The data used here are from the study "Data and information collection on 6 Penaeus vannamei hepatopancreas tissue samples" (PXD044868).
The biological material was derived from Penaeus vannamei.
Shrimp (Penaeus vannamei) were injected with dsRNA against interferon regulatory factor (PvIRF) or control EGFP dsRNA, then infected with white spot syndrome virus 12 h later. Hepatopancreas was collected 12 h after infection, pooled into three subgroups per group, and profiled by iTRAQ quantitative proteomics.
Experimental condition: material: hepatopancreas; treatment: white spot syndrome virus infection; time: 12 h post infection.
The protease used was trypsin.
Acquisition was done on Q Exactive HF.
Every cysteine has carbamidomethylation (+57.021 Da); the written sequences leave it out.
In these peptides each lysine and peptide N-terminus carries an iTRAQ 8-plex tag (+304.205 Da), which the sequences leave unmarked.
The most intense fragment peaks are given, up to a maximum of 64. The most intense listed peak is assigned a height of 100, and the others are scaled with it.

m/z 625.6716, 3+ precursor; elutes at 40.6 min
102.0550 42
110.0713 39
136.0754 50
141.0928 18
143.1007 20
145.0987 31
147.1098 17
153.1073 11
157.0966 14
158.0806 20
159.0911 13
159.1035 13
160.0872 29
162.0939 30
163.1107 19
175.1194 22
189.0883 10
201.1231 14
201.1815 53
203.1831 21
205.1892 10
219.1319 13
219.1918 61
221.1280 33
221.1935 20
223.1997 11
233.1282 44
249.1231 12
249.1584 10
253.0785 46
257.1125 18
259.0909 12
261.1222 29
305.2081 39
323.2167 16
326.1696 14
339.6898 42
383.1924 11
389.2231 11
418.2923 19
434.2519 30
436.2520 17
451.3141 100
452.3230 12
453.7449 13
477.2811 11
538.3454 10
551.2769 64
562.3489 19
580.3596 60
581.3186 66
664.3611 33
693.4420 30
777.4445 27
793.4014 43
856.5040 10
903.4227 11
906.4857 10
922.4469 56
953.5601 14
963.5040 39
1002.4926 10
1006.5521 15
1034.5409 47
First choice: MDIEEPYIEK 99%
PTMs: only the fixed ones | Formula: C70[13C]14H135N17[15N]2O26S | Theoretical neutral mass: 1873.9957 Da | Error: -1.4 ppm | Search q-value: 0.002 | Precursor neutral mass: 1873.993 Da | Order not fixed by the main ion series: none
Peak identities: immonium E 102.06, immonium Y 136.08, b1 436.25, y1 451.31, y5^2+ 477.28, b2 551.28, y2-18 562.35, y2 580.36, b3 664.36, y3 693.44, b4 793.40, y4 856.50, b5 922.45, y5 953.56